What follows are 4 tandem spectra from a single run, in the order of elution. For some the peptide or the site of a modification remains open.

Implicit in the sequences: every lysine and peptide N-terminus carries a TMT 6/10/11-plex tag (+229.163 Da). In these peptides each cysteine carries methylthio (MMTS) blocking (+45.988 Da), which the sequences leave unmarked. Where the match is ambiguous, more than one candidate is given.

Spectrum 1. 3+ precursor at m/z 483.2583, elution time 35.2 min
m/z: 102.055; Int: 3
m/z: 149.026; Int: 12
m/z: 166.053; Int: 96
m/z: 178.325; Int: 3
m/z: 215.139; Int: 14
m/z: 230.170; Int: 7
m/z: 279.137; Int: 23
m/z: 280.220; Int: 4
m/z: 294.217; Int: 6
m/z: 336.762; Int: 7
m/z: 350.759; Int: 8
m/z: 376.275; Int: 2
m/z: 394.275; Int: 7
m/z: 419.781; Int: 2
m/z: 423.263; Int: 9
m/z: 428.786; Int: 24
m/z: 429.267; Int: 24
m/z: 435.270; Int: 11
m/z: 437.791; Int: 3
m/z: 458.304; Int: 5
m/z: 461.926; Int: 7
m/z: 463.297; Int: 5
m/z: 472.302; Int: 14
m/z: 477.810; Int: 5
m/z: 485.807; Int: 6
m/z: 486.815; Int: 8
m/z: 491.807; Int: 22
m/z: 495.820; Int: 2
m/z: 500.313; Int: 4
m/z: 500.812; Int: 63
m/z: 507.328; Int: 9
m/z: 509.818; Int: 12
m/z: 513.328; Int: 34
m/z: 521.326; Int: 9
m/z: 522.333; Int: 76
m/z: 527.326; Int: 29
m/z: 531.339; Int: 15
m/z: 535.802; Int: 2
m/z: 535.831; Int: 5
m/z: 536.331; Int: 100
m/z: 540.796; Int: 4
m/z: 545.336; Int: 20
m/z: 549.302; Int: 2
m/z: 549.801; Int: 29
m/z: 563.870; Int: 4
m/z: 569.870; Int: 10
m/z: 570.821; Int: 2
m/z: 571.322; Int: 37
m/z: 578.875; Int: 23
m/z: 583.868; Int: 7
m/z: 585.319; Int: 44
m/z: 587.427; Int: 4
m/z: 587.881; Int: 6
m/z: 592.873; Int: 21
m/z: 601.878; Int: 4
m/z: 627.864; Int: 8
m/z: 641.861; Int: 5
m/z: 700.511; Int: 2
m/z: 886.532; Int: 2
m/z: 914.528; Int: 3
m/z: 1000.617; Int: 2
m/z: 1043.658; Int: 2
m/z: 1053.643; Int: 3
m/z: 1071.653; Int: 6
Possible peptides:
* KISS[Phospho]SGALM[Oxidation], probability 0.70
* KISSS[Phospho]GALM[Oxidation], probability 0.25
Fragment assignments, assuming the first:
m/z: 102.055; Int: 3 [y1-CH4SO]
m/z: 149.026; Int: 12 [?]
m/z: 166.053; Int: 96 [y1]
m/z: 178.325; Int: 3 [?]
m/z: 215.139; Int: 14 [y2-CH4SO]
m/z: 230.170; Int: 7 [whole tag]
m/z: 279.137; Int: 23 [y2]
m/z: 280.220; Int: 4 [?]
m/z: 294.217; Int: 6 [b1++]
m/z: 336.762; Int: 7 [?]
m/z: 350.759; Int: 8 [b2++]
m/z: 376.275; Int: 2 [?]
m/z: 394.275; Int: 7 [b3++]
m/z: 419.781; Int: 2 [?]
m/z: 423.263; Int: 9 [?]
m/z: 428.786; Int: 24 [b4-H3PO4++]
m/z: 429.267; Int: 24 [?]
m/z: 435.270; Int: 11 [?]
m/z: 437.791; Int: 3 [?]
m/z: 458.304; Int: 5 [?]
m/z: 461.926; Int: 7 [parent-CH4SO+++]
m/z: 463.297; Int: 5 [?]
m/z: 472.302; Int: 14 [b5-H3PO4++]
m/z: 477.810; Int: 5 [?]
m/z: 485.807; Int: 6 [?]
m/z: 486.815; Int: 8 [?]
m/z: 491.807; Int: 22 [?]
m/z: 495.820; Int: 2 [?]
m/z: 500.313; Int: 4 [?]
m/z: 500.812; Int: 63 [b6-H3PO4++]
m/z: 507.328; Int: 9 [?]
m/z: 509.818; Int: 12 [?]
m/z: 513.328; Int: 34 [?]
m/z: 521.326; Int: 9 [?]
m/z: 522.333; Int: 76 [?]
m/z: 527.326; Int: 29 [?]
m/z: 531.339; Int: 15 [?]
m/z: 535.802; Int: 2 [?]
m/z: 535.831; Int: 5 [?]
m/z: 536.331; Int: 100 [b7-H3PO4++]
m/z: 540.796; Int: 4 [b6-H2O++]
m/z: 545.336; Int: 20 [?]
m/z: 549.302; Int: 2 [?]
m/z: 549.801; Int: 29 [b6++]
m/z: 563.870; Int: 4 [?]
m/z: 569.870; Int: 10 [?]
m/z: 570.821; Int: 2 [?]
m/z: 571.322; Int: 37 [?]
m/z: 578.875; Int: 23 [?]
m/z: 583.868; Int: 7 [?]
m/z: 585.319; Int: 44 [b7++]
m/z: 587.427; Int: 4 [b1]
m/z: 587.881; Int: 6 [?]
m/z: 592.873; Int: 21 [b8-H3PO4++]
m/z: 601.878; Int: 4 [?]
m/z: 627.864; Int: 8 [?]
m/z: 641.861; Int: 5 [b8++]
m/z: 700.511; Int: 2 [b2]
m/z: 886.532; Int: 2 [?]
m/z: 914.528; Int: 3 [?]
m/z: 1000.617; Int: 2 [b6-H3PO4]
m/z: 1043.658; Int: 2 [?]
m/z: 1053.643; Int: 3 [?]
m/z: 1071.653; Int: 6 [b7-H3PO4]

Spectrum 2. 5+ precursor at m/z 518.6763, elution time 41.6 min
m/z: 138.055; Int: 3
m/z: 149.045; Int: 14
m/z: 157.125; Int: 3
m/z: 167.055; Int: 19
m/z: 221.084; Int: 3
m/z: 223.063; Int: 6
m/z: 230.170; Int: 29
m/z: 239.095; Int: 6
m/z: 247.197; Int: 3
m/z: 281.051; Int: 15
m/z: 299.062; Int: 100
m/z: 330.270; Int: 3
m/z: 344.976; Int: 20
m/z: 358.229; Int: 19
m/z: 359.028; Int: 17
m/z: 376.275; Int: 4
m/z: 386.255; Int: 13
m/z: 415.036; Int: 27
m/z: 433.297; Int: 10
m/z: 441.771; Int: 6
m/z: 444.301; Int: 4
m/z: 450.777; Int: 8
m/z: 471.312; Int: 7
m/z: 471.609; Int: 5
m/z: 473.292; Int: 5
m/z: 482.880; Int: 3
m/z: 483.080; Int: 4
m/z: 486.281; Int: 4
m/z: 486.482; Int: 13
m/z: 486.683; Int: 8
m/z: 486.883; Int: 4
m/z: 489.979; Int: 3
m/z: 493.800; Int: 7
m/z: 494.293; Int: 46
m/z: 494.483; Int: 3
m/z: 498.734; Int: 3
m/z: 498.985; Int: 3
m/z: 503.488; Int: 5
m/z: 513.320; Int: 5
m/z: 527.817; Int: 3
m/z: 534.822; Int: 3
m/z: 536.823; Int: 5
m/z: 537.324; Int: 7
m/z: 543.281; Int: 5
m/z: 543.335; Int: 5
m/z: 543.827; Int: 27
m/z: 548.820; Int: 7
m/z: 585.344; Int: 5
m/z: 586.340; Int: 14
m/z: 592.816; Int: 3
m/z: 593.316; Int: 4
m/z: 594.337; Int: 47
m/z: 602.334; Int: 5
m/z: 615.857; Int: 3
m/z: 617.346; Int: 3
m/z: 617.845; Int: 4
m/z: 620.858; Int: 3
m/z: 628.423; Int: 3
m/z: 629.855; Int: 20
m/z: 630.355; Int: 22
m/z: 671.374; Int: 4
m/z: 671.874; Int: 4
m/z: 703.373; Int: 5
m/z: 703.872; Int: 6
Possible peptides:
* QLDEKDAM[Oxidation]VS[Phospho]Q[Deamidated]LSRGK, probability 0.65
* QLDEKDAM[Oxidation]VSQLS[Phospho]RGK via the M+1 peak, probability 0.20
Fragment assignments, assuming the first:
m/z: 138.055; Int: 3 [?]
m/z: 149.045; Int: 14 [?]
m/z: 157.125; Int: 3 [?]
m/z: 167.055; Int: 19 [?]
m/z: 221.084; Int: 3 [?]
m/z: 223.063; Int: 6 [?]
m/z: 230.170; Int: 29 [whole tag]
m/z: 239.095; Int: 6 [?]
m/z: 247.197; Int: 3 [?]
m/z: 281.051; Int: 15 [?]
m/z: 299.062; Int: 100 [?]
m/z: 330.270; Int: 3 [?]
m/z: 344.976; Int: 20 [?]
m/z: 358.229; Int: 19 [b1]
m/z: 359.028; Int: 17 [?]
m/z: 376.275; Int: 4 [y1]
m/z: 386.255; Int: 13 [y5-H2O++]
m/z: 415.036; Int: 27 [?]
m/z: 433.297; Int: 10 [y2]
m/z: 441.771; Int: 6 [?]
m/z: 444.301; Int: 4 [?]
m/z: 450.777; Int: 8 [y6-H2O++]
m/z: 471.312; Int: 7 [b2]
m/z: 471.609; Int: 5 [?]
m/z: 473.292; Int: 5 [?]
m/z: 482.880; Int: 3 [?]
m/z: 483.080; Int: 4 [?]
m/z: 486.281; Int: 4 [?]
m/z: 486.482; Int: 13 [?]
m/z: 486.683; Int: 8 [?]
m/z: 486.883; Int: 4 [?]
m/z: 489.979; Int: 3 [?]
m/z: 493.800; Int: 7 [?]
m/z: 494.293; Int: 46 [y7-H3PO4++]
m/z: 494.483; Int: 3 [?]
m/z: 498.734; Int: 3 [?]
m/z: 498.985; Int: 3 [?]
m/z: 503.488; Int: 5 [?]
m/z: 513.320; Int: 5 [?]
m/z: 527.817; Int: 3 [b5-H2O++]
m/z: 534.822; Int: 3 [?]
m/z: 536.823; Int: 5 [b5++]
m/z: 537.324; Int: 7 [?]
m/z: 543.281; Int: 5 [y7++]
m/z: 543.335; Int: 5 [?]
m/z: 543.827; Int: 27 [y8-H3PO4++]
m/z: 548.820; Int: 7 [?]
m/z: 585.344; Int: 5 [?]
m/z: 586.340; Int: 14 [b3]
m/z: 592.816; Int: 3 [y8++]
m/z: 593.316; Int: 4 [y8++ 13C]
m/z: 594.337; Int: 47 [b6++]
m/z: 602.334; Int: 5 [int(DEK)]
m/z: 615.857; Int: 3 [?]
m/z: 617.346; Int: 3 [y9-H3PO4++]
m/z: 617.845; Int: 4 [y9-H3PO4++ 13C]
m/z: 620.858; Int: 3 [?]
m/z: 628.423; Int: 3 [?]
m/z: 629.855; Int: 20 [b7++]
m/z: 630.355; Int: 22 [b7++ 13C]
m/z: 671.374; Int: 4 [?]
m/z: 671.874; Int: 4 [?]
m/z: 703.373; Int: 5 [b8++]
m/z: 703.872; Int: 6 [b8++ 13C]

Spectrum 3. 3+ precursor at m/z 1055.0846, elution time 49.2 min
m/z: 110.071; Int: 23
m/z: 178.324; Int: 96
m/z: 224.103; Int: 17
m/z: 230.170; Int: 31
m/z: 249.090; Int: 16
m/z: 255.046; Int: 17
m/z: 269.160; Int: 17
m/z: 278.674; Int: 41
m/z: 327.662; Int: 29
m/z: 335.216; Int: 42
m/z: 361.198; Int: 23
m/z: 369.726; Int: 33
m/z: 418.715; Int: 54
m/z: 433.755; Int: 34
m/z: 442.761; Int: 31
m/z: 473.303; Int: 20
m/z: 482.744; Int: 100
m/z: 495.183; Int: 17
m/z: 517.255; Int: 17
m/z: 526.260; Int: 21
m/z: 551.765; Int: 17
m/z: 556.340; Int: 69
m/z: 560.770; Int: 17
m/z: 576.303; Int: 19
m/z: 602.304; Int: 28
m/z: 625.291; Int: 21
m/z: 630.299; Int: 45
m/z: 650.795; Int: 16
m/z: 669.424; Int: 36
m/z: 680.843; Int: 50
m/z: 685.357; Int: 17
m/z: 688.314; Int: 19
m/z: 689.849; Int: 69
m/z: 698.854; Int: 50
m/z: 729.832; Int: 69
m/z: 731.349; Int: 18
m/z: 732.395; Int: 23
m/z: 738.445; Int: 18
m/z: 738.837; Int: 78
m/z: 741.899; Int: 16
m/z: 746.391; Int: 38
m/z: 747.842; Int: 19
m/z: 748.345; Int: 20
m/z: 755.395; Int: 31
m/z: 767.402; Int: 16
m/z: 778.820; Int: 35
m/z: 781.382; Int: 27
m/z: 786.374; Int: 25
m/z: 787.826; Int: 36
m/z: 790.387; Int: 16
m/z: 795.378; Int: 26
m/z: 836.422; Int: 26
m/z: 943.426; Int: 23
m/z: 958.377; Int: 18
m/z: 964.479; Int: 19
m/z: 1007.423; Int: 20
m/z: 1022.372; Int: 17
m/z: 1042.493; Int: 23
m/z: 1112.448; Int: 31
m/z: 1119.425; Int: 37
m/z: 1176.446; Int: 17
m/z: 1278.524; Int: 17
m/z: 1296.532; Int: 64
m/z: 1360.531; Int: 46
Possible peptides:
* SRT[Phospho]LS[Phospho]QSSES[Phospho]GTLPSGPPGHTM[Oxidation]EVSC, probability 0.30
* SRT[Phospho]LS[Phospho]QSS[Phospho]ESGTLPSGPPGHTM[Oxidation]EVSC, probability 0.25
* SRT[Phospho]LS[Phospho]QSSESGT[Phospho]LPSGPPGHTM[Oxidation]EVSC, probability 0.20
Fragment assignments, assuming the first:
m/z: 110.071; Int: 23 [imm. H]
m/z: 178.324; Int: 96 [?]
m/z: 224.103; Int: 17 [?]
m/z: 230.170; Int: 31 [whole tag]
m/z: 249.090; Int: 16 [?]
m/z: 255.046; Int: 17 [y2]
m/z: 269.160; Int: 17 [?]
m/z: 278.674; Int: 41 [b3-H3PO4++]
m/z: 327.662; Int: 29 [b3++]
m/z: 335.216; Int: 42 [b4-H3PO4++]
m/z: 361.198; Int: 23 [?]
m/z: 369.726; Int: 33 [?]
m/z: 418.715; Int: 54 [b5-H3PO4++]
m/z: 433.755; Int: 34 [?]
m/z: 442.761; Int: 31 [?]
m/z: 473.303; Int: 20 [b2]
m/z: 482.744; Int: 100 [b6-H3PO4++]
m/z: 495.183; Int: 17 [?]
m/z: 517.255; Int: 17 [?]
m/z: 526.260; Int: 21 [b7-H3PO4++]
m/z: 551.765; Int: 17 [?]
m/z: 556.340; Int: 69 [b3-H3PO4]
m/z: 560.770; Int: 17 [?]
m/z: 576.303; Int: 19 [?]
m/z: 602.304; Int: 28 [?]
m/z: 625.291; Int: 21 [?]
m/z: 630.299; Int: 45 [?]
m/z: 650.795; Int: 16 [?]
m/z: 669.424; Int: 36 [b4-H3PO4]
m/z: 680.843; Int: 50 [?]
m/z: 685.357; Int: 17 [?]
m/z: 688.314; Int: 19 [?]
m/z: 689.849; Int: 69 [?]
m/z: 698.854; Int: 50 [?]
m/z: 729.832; Int: 69 [?]
m/z: 731.349; Int: 18 [?]
m/z: 732.395; Int: 23 [?]
m/z: 738.445; Int: 18 [?]
m/z: 738.837; Int: 78 [?]
m/z: 741.899; Int: 16 [?]
m/z: 746.391; Int: 38 [?]
m/z: 747.842; Int: 19 [?]
m/z: 748.345; Int: 20 [?]
m/z: 755.395; Int: 31 [?]
m/z: 767.402; Int: 16 [b4]
m/z: 778.820; Int: 35 [?]
m/z: 781.382; Int: 27 [?]
m/z: 786.374; Int: 25 [?]
m/z: 787.826; Int: 36 [?]
m/z: 790.387; Int: 16 [?]
m/z: 795.378; Int: 26 [?]
m/z: 836.422; Int: 26 [b5-H3PO4]
m/z: 943.426; Int: 23 [?]
m/z: 958.377; Int: 18 [y9-CH4SO]
m/z: 964.479; Int: 19 [b6-H3PO4]
m/z: 1007.423; Int: 20 [?]
m/z: 1022.372; Int: 17 [y9]
m/z: 1042.493; Int: 23 [?]
m/z: 1112.448; Int: 31 [y11-CH4SO]
m/z: 1119.425; Int: 37 [y10]
m/z: 1176.446; Int: 17 [y11]
m/z: 1278.524; Int: 17 [?]
m/z: 1296.532; Int: 64 [y13-CH4SO]
m/z: 1360.531; Int: 46 [y13]

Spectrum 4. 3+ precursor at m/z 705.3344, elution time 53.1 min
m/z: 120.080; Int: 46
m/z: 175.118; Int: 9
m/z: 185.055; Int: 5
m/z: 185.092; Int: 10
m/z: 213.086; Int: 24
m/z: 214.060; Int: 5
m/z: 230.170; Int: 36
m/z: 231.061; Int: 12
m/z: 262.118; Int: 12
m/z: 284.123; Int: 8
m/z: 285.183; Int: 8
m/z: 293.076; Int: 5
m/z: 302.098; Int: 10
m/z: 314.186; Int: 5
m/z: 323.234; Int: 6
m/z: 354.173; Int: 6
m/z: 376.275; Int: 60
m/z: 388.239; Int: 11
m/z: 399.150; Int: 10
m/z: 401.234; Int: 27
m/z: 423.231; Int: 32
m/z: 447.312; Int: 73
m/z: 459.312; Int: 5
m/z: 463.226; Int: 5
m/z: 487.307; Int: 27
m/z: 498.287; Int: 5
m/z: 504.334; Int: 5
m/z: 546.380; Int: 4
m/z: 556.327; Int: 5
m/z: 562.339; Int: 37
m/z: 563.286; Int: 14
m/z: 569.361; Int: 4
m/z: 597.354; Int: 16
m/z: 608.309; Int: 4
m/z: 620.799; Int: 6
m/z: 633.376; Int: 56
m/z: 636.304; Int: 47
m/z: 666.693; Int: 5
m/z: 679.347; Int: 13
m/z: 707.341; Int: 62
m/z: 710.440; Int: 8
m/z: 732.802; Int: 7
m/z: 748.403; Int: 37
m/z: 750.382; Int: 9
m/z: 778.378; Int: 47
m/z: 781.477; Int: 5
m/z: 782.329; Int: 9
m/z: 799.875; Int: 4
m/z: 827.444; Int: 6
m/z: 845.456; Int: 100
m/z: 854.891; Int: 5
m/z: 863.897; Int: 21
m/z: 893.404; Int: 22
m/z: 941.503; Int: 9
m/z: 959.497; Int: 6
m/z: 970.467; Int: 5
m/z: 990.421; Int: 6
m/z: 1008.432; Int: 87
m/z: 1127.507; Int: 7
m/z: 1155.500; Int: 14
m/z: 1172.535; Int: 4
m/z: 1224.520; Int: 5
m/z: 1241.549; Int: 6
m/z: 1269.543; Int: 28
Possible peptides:
* GTVCAAN[Deamidated]DFNPDADAK, probability 0.99
Fragment assignments:
m/z: 120.080; Int: 46 [imm. F]
m/z: 175.118; Int: 9 [?]
m/z: 185.055; Int: 5 [?]
m/z: 185.092; Int: 10 [int(PD-CO)]
m/z: 213.086; Int: 24 [int(PD)]
m/z: 214.060; Int: 5 [?]
m/z: 230.170; Int: 36 [whole tag]
m/z: 231.061; Int: 12 [int(N[Deamidated]D)]
m/z: 262.118; Int: 12 [int(FN)]
m/z: 284.123; Int: 8 [int(PDA)]
m/z: 285.183; Int: 8 [?]
m/z: 293.076; Int: 5 [?]
m/z: 302.098; Int: 10 [int(AN[Deamidated]D)]
m/z: 314.186; Int: 5 [?]
m/z: 323.234; Int: 6 [?]
m/z: 354.173; Int: 6 [?]
m/z: 376.275; Int: 60 [y1]
m/z: 388.239; Int: 11 [b2]
m/z: 399.150; Int: 10 [int(PDAD)]
m/z: 401.234; Int: 27 [?]
m/z: 423.231; Int: 32 [y6++]
m/z: 447.312; Int: 73 [y2]
m/z: 459.312; Int: 5 [a3]
m/z: 463.226; Int: 5 [?]
m/z: 487.307; Int: 27 [b3]
m/z: 498.287; Int: 5 [?]
m/z: 504.334; Int: 5 [?]
m/z: 546.380; Int: 4 [?]
m/z: 556.327; Int: 5 [?]
m/z: 562.339; Int: 37 [y3]
m/z: 563.286; Int: 14 [?]
m/z: 569.361; Int: 4 [?]
m/z: 597.354; Int: 16 [?]
m/z: 608.309; Int: 4 [a4]
m/z: 620.799; Int: 6 [?]
m/z: 633.376; Int: 56 [y4]
m/z: 636.304; Int: 47 [b4]
m/z: 666.693; Int: 5 [?]
m/z: 679.347; Int: 13 [a5]
m/z: 707.341; Int: 62 [b5]
m/z: 710.440; Int: 8 [?]
m/z: 732.802; Int: 7 [?]
m/z: 748.403; Int: 37 [y5]
m/z: 750.382; Int: 9 [a6]
m/z: 778.378; Int: 47 [b6]
m/z: 781.477; Int: 5 [?]
m/z: 782.329; Int: 9 [?]
m/z: 799.875; Int: 4 [?]
m/z: 827.444; Int: 6 [y6-H2O]
m/z: 845.456; Int: 100 [y6]
m/z: 854.891; Int: 5 [?]
m/z: 863.897; Int: 21 [?]
m/z: 893.404; Int: 22 [b7]
m/z: 941.503; Int: 9 [?]
m/z: 959.497; Int: 6 [y7]
m/z: 970.467; Int: 5 [?]
m/z: 990.421; Int: 6 [b8-H2O]
m/z: 1008.432; Int: 87 [b8]
m/z: 1127.507; Int: 7 [a9]
m/z: 1155.500; Int: 14 [b9]
m/z: 1172.535; Int: 4 [?]
m/z: 1224.520; Int: 5 [?]
m/z: 1241.549; Int: 6 [a10]
m/z: 1269.543; Int: 28 [b10]

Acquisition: The sample comes from Mus musculus. The study asks how the natural compound Corylin delays aging in mice, using proteome, phosphoproteome and lysine acetylome profiling of quadriceps, kidney and liver from male and female mice. Young, aged, and aged Corylin-treated mice are compared, with samples multiplexed by TMT 10-plex labeling alongside a pooled reference channel. These runs are the phosphoproteome part. Experimental condition: strain: C57BL/6J; material: quadriceps muscle; extract: TiO2 phosphopeptide enrichment (acetyl-lysine flow-through); sex: female; mixed groups: young, aged, aged + Corylin, pooled reference. For digestion, trypsin was used. The data come from Orbitrap Fusion Lumos.